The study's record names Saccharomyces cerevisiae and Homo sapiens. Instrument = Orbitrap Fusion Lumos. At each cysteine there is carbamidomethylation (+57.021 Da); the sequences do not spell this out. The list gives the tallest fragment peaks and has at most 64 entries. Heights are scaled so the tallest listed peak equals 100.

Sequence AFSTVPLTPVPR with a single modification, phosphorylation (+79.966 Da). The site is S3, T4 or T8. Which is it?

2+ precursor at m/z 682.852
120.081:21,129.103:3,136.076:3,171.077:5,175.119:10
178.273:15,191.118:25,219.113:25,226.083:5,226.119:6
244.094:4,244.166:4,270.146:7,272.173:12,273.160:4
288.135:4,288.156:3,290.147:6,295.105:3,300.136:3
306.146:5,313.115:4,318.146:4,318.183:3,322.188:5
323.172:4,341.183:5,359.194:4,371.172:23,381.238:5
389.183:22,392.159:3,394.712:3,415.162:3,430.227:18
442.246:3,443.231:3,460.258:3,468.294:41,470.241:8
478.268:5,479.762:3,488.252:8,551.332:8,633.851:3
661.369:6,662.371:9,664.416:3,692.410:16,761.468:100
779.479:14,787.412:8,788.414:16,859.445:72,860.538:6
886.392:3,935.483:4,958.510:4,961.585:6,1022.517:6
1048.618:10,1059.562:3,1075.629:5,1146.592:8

The location is T8: AFSTVPLT[Phospho]PVPR. The observation of y7++ at 430.227, y7 at 859.445 and y8 at 958.510 is consistent with T8 and inconsistent with T4. The observation of b3 at 306.146, y7++ at 430.227 and y7 at 859.445 is consistent with T8 and inconsistent with S3.

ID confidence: 99%
Fragment annotation:
175.119 → y1
272.173 → y2
468.294 → y4
859.445 → y7
430.227 → y7++
958.510 → y8
479.762 → y8++
1059.562 → y9
1146.592 → y10
219.113 → b2
306.146 → b3
551.332 → y5-H3PO4
664.416 → y6-H3PO4
761.468 → y7-H3PO4
381.238 → y7-H3PO4++
860.538 → y8-H3PO4
961.585 → y9-H3PO4
1048.618 → y10-H3PO4
288.135 → b3-H2O
389.183 → b4-H2O
488.252 → b5-H2O
191.118 → a2
270.146 → internal STV-H2O
288.156 → internal STV
295.105 → internal LT[Phospho]
392.159 → internal PLT[Phospho]
120.081 → imm F